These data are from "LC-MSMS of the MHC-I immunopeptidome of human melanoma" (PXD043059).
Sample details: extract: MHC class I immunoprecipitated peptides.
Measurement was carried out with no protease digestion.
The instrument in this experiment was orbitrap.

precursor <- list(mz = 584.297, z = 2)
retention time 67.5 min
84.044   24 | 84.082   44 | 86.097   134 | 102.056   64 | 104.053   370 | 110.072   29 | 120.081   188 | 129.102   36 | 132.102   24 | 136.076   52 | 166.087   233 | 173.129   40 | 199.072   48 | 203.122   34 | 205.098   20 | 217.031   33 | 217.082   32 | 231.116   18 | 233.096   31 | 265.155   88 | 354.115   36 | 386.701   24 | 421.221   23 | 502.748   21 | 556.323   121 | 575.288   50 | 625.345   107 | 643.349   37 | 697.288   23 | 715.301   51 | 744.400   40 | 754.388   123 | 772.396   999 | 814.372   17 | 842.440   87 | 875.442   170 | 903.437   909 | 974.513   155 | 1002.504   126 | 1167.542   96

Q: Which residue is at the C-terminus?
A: Phenylalanine, i.e. F.

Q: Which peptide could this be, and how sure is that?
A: RVSGGVSEMVF, confident, 99%

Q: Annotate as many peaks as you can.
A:
84.04,immonium E-H2O
102.06,immonium E
104.05,immonium M
120.08,immonium F
166.09,y1
199.07,int. SE-H2O
203.12,int. MV-CO
217.08,int. SE
231.12,int. MV
265.16,y2
386.70,b8^2+
556.32,b6
575.29,prec-H2O^2+
625.35,b7-H2O
643.35,b7
744.40,a8
754.39,b8-H2O
772.40,b8
875.44,a9
903.44,b9
974.51,a10
1002.50,b10

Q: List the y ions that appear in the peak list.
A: y1 and y2.

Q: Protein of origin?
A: Receptor-type tyrosine-protein phosphatase zeta (PTPRZ1, P23471), residues 111 to 121.